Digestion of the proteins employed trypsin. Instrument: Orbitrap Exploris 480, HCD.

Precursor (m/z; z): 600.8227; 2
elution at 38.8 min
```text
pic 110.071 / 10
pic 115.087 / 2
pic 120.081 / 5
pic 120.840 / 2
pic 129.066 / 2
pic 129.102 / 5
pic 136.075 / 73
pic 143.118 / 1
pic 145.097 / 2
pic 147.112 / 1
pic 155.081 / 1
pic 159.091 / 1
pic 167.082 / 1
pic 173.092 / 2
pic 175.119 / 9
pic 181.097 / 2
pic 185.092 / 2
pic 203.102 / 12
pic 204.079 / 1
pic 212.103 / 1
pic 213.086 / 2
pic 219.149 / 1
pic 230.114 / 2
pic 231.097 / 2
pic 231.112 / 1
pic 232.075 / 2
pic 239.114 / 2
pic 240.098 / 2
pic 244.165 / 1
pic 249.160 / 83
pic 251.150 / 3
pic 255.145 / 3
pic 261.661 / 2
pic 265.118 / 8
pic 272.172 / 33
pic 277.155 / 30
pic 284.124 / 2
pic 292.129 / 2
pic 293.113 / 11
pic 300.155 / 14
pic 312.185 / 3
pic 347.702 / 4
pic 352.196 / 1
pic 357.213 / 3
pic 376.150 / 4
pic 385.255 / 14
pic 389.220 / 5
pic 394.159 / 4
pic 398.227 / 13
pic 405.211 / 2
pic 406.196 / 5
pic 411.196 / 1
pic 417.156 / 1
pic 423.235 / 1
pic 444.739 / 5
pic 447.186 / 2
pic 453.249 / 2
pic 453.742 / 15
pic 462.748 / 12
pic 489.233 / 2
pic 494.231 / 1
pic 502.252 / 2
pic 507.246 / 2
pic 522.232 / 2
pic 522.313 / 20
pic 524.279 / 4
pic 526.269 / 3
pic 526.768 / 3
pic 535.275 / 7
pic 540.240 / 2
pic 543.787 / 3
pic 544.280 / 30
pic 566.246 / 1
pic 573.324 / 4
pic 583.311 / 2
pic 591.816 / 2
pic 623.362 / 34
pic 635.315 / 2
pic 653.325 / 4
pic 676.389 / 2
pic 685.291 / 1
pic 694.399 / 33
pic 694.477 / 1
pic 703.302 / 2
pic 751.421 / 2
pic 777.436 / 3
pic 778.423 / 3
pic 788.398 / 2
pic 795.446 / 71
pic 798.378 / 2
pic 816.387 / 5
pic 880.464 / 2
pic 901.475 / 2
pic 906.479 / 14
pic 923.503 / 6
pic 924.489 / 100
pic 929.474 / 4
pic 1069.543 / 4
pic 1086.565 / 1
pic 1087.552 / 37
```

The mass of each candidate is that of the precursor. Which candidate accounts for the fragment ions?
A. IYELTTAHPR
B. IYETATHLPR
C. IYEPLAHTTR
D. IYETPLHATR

B, which is IYETATHLPR. Matches among the b and y ions: 11 for A, 19 for B, 9 for C and 12 for D.

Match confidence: 99%
What each peak is: 175.12 = y1; 272.17 = y2; 385.26 = y3; 522.31 = y4; 623.36 = y5; 312.19 = y5++; 694.40 = y6; 347.70 = y6++; 795.45 = y7; 398.23 = y7++; 924.49 = y8; 462.75 = y8++; 1087.55 = y9; 544.28 = y9++; 277.16 = b2; 406.20 = b3; 507.25 = b4; 816.39 = b7; 929.47 = b8; 255.15 = y2-NH3; 676.39 = y6-H2O; 777.44 = y7-H2O; 778.42 = y7-NH3; 389.22 = y7-H2O++; 906.48 = y8-H2O; 453.74 = y8-H2O++; 1069.54 = y9-H2O; 535.28 = y9-H2O++; 489.23 = b4-H2O; 798.38 = b7-H2O; 249.16 = a2; 788.40 = a7; 901.48 = a8; 591.82 = prec-H2O++; 145.10 = internal TA-CO; 155.08 = internal TA-H2O; 173.09 = internal TA; 203.10 = internal ET-CO; 213.09 = internal ET-H2O; 231.10 = internal ET; 239.11 = internal TH; 251.15 = internal HL; 265.12 = internal YE-CO; 293.11 = internal YE; 352.20 = internal THL; 376.15 = internal YET-H2O; 394.16 = internal YET; 411.20 = internal TATH; 423.24 = internal ATHL; 110.07 = immonium H; 136.08 = immonium Y